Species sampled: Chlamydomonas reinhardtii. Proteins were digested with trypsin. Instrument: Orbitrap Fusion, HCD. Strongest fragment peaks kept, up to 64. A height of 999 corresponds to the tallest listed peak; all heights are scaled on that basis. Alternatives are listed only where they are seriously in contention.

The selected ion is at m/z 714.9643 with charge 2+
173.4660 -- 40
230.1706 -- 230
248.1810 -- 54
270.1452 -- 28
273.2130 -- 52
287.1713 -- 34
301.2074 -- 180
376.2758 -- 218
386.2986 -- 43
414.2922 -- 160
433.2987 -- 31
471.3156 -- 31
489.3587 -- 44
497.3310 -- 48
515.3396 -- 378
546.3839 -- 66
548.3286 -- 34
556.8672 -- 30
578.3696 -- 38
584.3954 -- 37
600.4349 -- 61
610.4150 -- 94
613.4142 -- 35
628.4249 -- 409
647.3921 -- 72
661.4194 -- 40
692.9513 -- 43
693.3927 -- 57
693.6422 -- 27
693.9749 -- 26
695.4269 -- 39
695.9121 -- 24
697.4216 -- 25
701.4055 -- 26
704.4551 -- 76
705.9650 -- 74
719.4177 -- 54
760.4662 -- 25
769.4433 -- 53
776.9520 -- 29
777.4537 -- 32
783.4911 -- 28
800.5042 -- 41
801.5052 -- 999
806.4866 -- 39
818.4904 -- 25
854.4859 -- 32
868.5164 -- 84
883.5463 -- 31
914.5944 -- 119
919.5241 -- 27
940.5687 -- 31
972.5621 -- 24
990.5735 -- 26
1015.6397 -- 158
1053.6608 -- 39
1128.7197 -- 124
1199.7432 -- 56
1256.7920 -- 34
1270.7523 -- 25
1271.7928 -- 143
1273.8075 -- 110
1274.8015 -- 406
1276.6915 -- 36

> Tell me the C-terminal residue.
Lysine, symbol K.

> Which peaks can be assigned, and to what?
y1 376.2758 | y2 489.3587 | y3 546.3839 | y5 704.4551 | y6 801.5052 | y7 914.5944 | y8 1015.6397 | y9 1128.7197 | b1 301.2074 | b2 414.2922 | b3 515.3396 | b4 628.4249 | b7 883.5463 | b8 940.5687 | b9 1053.6608 | y6-H2O 783.4911 | b3-H2O 497.3310 | b4-H2O 610.4150 | a1 273.2130 | a2 386.2986 | precursor-H2O++ 705.9650 | intact tag 230.1706

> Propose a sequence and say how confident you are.
(tmt)-ALTLPGTGLK(tmt) - high

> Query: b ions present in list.
b1, b2, b3, b4, b7, b8 and b9.

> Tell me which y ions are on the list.
y1, y2, y3, y5, y6, y7, y8 and y9.

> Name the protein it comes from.
Uncharacterized protein (CHLRE_12g553678v5, A0A2K3D738), residues 91 to 100.